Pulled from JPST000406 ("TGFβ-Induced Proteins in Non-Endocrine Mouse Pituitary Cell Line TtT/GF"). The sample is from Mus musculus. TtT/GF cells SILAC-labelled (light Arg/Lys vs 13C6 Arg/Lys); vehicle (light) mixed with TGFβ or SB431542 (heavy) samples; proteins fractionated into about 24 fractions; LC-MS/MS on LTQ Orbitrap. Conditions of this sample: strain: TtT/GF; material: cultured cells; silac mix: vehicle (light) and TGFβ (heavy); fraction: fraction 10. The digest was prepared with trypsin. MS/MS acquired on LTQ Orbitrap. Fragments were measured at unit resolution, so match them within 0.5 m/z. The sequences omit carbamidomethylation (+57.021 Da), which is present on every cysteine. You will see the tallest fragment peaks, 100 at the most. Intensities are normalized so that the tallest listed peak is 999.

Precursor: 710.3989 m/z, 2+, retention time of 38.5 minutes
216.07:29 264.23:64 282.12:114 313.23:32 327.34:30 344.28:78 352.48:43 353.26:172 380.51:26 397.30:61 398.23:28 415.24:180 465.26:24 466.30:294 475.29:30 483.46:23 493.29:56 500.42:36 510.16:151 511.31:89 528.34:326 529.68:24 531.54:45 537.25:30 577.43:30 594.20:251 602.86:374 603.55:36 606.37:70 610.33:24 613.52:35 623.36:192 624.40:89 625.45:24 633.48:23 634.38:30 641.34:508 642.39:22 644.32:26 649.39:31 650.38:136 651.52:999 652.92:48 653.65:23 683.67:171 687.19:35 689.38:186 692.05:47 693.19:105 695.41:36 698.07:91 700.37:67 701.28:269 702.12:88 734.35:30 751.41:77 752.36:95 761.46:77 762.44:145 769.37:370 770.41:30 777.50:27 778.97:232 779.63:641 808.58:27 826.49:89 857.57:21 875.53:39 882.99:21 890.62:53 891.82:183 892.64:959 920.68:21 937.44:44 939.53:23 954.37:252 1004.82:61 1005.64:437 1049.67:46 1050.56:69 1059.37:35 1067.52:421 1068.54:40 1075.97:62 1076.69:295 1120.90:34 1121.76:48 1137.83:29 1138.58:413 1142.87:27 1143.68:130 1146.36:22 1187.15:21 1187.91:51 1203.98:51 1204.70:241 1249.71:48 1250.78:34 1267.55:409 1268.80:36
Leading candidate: SQQALLQGQLAEK[+6.0201]
Confidence: 0.99
Modified residues: a heavy SILAC label on K13 | Chemical formula: C54[13C]6H104N18O21 | Precursor error: +0.5 ppm | Bond coverage: 11 of 12 | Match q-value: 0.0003 | Source protein: General vesicular transport factor p115 (Uso1, Q9Z1Z0) | Location: 744-756 | Organism: Mus musculus | Precursor neutral mass: 1418.783 Da | Order not fixed by the main ion series: S1-Q2
Ions assigned: 216.07: b(2), 264.23: y(2)-H2O, 282.12: y(2), 344.28: b(3), 353.26: y(3), 397.30: b(4)-H2O, 415.24: b(4), 466.30: y(4), 500.42: a(5), 510.16: b(5)-H2O, 528.34: b(5), 594.20: y(5), 602.86: y(11)^2+, 623.36: b(6)-H2O, 634.38: y(6)-NH3, 641.34: b(6), 642.39: b(6) iso1, 651.52: y(6), 701.28: precursor-H2O^2+, 751.41: b(7)-H2O, 752.36: b(7)-NH3, 761.46: y(7)-H2O, 762.44: y(7)-NH3, 769.37: b(7), 770.41: b(7) iso1, 779.63: y(7), 808.58: b(8)-H2O, 826.49: b(8), 875.53: y(8)-NH3, 892.64: y(8), 937.44: b(9)-NH3, 954.37: b(9), 1005.64: y(9), 1049.67: b(10)-H2O, 1050.56: b(10)-NH3, 1067.52: b(10), 1068.54: b(10) iso1, 1076.69: y(10), 1138.58: b(11), 1204.70: y(11), 1249.71: b(12)-H2O, 1267.55: b(12)